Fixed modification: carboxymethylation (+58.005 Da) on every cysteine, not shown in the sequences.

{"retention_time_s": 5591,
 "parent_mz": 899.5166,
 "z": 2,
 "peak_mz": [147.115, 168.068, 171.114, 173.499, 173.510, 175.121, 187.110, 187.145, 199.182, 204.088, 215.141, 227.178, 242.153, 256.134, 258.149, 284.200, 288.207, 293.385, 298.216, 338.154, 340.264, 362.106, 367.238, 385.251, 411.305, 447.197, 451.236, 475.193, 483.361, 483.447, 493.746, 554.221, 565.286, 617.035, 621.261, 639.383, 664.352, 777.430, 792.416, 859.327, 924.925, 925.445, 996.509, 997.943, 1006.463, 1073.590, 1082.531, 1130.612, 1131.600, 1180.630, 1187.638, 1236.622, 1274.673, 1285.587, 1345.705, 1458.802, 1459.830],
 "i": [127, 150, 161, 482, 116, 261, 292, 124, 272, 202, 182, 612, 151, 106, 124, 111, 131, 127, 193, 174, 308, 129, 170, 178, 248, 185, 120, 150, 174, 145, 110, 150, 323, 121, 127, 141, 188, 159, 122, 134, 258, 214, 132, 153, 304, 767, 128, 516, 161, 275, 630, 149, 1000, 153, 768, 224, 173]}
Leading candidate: LIILASGGPQALVNIM[+31.9898]R [0.90]
Chemical formula: C79H140N22O23S
Calculated mass: 1797.0182 Da
Precursor mass error: +0.2 ppm
Intensity explained: 52%
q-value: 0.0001
Observed mass: 1797.019 Da
Order taken from the database: P9-A11
Peak identities: [(175.121, "y1"), (338.154, "y2"), (451.236, "y3"), (565.286, "y4"), (664.352, "y5"), (777.430, "y6"), (1073.590, "y9"), (1130.612, "y10"), (1187.638, "y11"), (1274.673, "y12"), (1345.705, "y13"), (1458.802, "y14"), (227.178, "b2"), (340.264, "b3"), (199.182, "a2"), (284.200, "internal-ALV"), (298.216, "internal-ILA"), (385.251, "internal-ILAS"), (411.305, "internal-IILA")]

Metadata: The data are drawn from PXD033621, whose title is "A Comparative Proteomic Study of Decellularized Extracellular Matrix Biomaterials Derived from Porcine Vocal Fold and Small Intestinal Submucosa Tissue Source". Origin (species): Sus scrofa. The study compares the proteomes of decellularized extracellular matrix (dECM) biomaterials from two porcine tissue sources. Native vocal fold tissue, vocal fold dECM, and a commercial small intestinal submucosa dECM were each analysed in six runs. Sample details: material: small intestinal submucosa; treatment: decellularized (commercial). Digested with trypsin. The spectra were recorded on Orbitrap Fusion.